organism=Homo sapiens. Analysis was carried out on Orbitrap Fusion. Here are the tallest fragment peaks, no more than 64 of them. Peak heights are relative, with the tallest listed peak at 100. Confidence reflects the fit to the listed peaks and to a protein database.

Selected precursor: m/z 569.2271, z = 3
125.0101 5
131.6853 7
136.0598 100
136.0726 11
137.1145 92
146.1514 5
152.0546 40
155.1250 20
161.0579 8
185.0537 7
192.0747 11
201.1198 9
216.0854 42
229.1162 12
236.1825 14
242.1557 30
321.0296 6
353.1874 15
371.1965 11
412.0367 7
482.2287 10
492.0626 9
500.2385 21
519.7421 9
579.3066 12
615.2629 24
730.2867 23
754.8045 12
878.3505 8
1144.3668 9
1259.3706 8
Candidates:
  VK[Label:13C(6)15N(2)]LDDDS[Phospho]DDDEESK[Label:13C(6)15N(2)] (0.99)
Modified residues: a heavy SILAC label on K2, phosphorylation on S7 and a heavy SILAC label on K14; Formula: C51[13C]12H101N12[15N]4O36P; Mass error: +0.5 ppm; Protein match: Splicing factor, suppressor of white-apricot homolog (SFSWAP, Q12872); Location: 598-611; Protein's organism: Homo sapiens; Precursor neutral mass: 1704.659 Da; Order not shown by the fragments: V1-K2, L3-D8
Matched peaks: 137.1145 (y1-H2O); 155.1250 (y1); 236.1825 (b2); 242.1557 (y2); 353.1874 (y3-H2O); 371.1965 (y3); 482.2287 (y4-H2O); 500.2385 (y4); 615.2629 (y5); 730.2867 (y6); 754.8045 (y13-H3PO4²⁺)